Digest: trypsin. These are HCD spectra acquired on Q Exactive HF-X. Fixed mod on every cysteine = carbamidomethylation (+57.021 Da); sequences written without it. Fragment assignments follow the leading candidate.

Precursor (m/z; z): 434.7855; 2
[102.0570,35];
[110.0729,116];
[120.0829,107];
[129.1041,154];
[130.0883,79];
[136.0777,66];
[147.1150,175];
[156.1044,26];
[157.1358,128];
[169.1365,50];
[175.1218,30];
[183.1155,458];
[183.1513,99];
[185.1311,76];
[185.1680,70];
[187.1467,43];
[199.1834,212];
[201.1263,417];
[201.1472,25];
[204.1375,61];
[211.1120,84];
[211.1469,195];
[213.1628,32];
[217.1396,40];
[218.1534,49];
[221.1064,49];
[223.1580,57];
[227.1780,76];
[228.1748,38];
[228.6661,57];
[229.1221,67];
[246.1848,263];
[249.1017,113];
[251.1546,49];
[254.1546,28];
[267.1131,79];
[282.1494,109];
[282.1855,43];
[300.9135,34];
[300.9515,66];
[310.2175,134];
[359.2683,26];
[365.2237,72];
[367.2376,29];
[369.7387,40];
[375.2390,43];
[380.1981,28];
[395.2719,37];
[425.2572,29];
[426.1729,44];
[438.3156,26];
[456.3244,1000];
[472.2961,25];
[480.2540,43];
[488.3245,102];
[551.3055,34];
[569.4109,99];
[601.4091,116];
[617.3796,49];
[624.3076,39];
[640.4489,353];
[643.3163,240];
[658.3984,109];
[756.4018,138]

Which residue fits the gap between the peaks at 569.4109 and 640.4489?
Subtraction gives 71.0380, which matches the residue mass of alanine (A) (71.0371).

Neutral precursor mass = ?
The expression (m/z − 1.00728) × 2 evaluates to 867.556 Da.

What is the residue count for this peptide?
It contains 8 residues.

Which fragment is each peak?
147.1150,y1 +K
246.1848,y2 +V
359.2683,y3 +I
456.3244,y4 +P
228.6661,y4++
569.4109,y5 +L
640.4489,y6 +A
229.1221,b2 +EV
129.1041,y1-H2O
130.0883,y1-NH3
228.1748,y2-H2O
438.3156,y4-H2O
211.1120,b2-H2O
282.1494,b3-H2O
102.0570,a1
201.1263,a2
282.1855,int ALP
310.2175,int PIV
395.2719,int ALPI

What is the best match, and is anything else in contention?
EVALPIVK [firm, 99%]

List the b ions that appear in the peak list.
b2.